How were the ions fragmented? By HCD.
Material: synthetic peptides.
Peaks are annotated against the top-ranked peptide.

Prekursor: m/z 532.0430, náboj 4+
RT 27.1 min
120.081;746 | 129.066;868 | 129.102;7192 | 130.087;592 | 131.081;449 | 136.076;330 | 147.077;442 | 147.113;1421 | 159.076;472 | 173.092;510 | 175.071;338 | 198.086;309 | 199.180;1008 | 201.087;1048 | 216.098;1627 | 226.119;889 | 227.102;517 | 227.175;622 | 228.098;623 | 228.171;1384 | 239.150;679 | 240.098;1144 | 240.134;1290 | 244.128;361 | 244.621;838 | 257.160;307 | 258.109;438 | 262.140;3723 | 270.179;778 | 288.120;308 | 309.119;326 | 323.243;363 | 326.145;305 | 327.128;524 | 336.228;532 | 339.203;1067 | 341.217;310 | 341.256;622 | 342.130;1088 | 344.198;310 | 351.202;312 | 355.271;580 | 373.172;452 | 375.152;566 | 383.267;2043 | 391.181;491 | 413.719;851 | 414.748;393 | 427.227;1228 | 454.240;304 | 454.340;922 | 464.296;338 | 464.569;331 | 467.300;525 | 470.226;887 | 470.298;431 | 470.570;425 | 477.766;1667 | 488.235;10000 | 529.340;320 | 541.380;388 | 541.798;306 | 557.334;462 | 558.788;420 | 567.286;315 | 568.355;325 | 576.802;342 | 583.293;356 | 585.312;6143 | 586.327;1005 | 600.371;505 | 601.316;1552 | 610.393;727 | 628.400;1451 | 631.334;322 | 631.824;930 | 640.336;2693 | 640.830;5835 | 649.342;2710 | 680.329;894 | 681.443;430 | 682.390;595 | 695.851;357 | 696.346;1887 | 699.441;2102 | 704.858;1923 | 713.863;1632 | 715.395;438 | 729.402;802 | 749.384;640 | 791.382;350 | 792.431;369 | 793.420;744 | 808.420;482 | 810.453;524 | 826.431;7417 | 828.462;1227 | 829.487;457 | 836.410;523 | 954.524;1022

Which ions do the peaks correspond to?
{"147.11": "y1", "262.14": "y2", "391.18": "y3", "488.24": "y4", "244.62": "y4^2+", "601.32": "y5", "826.43": "y7", "413.72": "y7^2+", "954.52": "y8", "477.77": "y8^2+", "541.80": "y9^2+", "585.31": "y10^2+", "649.34": "y11^2+", "713.86": "y12^2+", "749.38": "y13^2+", "836.41": "y15^2+", "228.17": "b2", "341.26": "b3", "454.34": "b4", "628.40": "b6", "699.44": "b7", "414.75": "b8^2+", "586.33": "b11^2+", "129.10": "y1-H2O", "130.09": "y1-NH3", "244.13": "y2-H2O", "373.17": "y3-H2O", "470.23": "y4-H2O", "808.42": "y7-H2O", "576.80": "y10-NH3^2+", "640.34": "y11-H2O^2+", "640.83": "y11-NH3^2+", "704.86": "y12-H2O^2+", "323.24": "b3-H2O", "610.39": "b6-H2O", "341.22": "b7-H2O^2+", "810.45": "b15-H2O^2+", "131.08": "internal SA-CO", "147.08": "internal SS-CO", "159.08": "internal SA", "173.09": "internal AE-CO", "175.07": "internal SS", "198.09": "internal QS-H2O", "199.18": "internal LL-CO", "201.09": "internal AE", "216.10": "internal QS", "226.12": "internal PQ", "227.10": "internal PE", "227.18": "internal LL", "240.10": "internal EQ-H2O", "257.16": "internal QK", "258.11": "internal EQ", "288.12": "internal SAE", "339.20": "internal PQL", "342.13": "internal PED", "355.27": "internal KLL", "375.15": "internal SSAE", "467.30": "internal KPQL", "680.33": "internal PQLPED"}

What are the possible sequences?
- VKLLSSAEQSQKPQLPEDK, 99%

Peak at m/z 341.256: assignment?
m/z 341.256 = b3; the first 3 residues (VKL), charge 1+.